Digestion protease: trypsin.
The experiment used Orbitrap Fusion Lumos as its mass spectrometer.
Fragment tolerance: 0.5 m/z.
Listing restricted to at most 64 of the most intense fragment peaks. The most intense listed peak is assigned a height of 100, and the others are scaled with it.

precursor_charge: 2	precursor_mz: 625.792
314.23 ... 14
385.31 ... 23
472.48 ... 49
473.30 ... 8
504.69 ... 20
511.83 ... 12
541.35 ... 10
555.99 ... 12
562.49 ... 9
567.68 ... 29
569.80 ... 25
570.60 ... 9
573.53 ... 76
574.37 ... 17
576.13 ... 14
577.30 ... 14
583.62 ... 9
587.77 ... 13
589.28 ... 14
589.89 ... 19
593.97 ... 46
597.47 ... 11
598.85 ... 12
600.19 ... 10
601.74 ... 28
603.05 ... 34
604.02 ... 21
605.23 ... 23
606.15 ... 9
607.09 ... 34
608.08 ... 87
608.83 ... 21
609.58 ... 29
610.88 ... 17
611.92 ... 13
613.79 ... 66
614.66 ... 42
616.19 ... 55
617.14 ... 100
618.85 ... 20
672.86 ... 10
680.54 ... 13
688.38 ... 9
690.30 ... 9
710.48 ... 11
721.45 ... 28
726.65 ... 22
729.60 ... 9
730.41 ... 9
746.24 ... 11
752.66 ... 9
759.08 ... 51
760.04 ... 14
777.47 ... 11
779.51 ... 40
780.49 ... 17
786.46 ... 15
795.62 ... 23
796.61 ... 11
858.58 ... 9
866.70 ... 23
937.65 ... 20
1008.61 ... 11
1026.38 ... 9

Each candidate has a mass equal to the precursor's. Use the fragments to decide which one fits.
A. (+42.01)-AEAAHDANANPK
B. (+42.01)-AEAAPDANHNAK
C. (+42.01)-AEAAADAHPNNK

Candidate C. Matched b and y ions by option: 8 for A, 8 for B and 11 for C.

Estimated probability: 99%
Peak identities: 314.23: b3, 385.31: b4, 472.48: y4, 473.30: y4+i, 609.58: y5, 617.14: precursor-H2O²⁺, 680.54: y6, 779.51: b8, 780.49: b8+i, 795.62: y7, 796.61: y7+i, 858.58: b9-H2O, 866.70: y8, 937.65: y9, 1008.61: y10